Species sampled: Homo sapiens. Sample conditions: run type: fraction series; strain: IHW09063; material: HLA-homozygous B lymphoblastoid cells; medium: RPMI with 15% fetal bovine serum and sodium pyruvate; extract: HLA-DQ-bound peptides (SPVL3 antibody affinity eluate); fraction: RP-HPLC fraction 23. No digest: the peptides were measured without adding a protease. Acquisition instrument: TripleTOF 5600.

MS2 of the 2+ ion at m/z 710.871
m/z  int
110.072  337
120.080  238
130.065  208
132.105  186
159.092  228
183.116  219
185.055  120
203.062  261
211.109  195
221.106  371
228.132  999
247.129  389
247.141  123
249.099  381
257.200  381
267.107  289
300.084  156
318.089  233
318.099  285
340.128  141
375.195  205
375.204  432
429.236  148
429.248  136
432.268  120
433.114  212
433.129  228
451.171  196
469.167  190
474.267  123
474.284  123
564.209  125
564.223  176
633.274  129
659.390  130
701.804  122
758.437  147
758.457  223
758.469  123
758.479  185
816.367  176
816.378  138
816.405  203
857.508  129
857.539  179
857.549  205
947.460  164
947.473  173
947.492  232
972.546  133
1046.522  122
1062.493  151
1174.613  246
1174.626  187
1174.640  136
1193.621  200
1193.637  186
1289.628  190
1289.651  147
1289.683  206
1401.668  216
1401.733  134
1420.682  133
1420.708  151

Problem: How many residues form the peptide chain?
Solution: Residue count: 13.

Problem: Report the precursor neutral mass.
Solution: 1419.727 Da. Working: subtract the proton mass 1.00728 from the m/z, then multiply by 2.

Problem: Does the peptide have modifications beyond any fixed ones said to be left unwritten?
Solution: No, there is none to report.

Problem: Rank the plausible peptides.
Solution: LNFVKGVVDSDDL, 0.99

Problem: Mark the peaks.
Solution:
* 228.132 = b2
* 375.204 = b3
* 247.129 = y2
* 1174.613 = b11
* 120.080 = immonium F
* 318.089 = internal-DSD
* 758.457 = b7
* 433.114 = internal-DSDD
* 1193.621 = y11
* 211.109 = b2-NH3
* 1289.628 = b12
* 132.105 = y1
* 857.539 = b8
* 947.473 = y9
* 300.084 = internal-DSD-H2O
* 972.546 = b9
* 659.390 = b6
* 564.209 = y5
* 474.267 = b4
* 1046.522 = y10
* 432.268 = internal-FVKG

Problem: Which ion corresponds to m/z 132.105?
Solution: The peak at m/z 132.105 is the ion y1, which here means the last residue (L), charge 1+.

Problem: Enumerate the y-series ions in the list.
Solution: y1, y2, y5, y9, y10 and y11.

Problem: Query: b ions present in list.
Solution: b2, b3, b4, b6, b7, b8, b9, b11 and b12.

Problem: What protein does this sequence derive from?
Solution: Endoplasmin (HSP90B1, P14625), residues 430 to 442.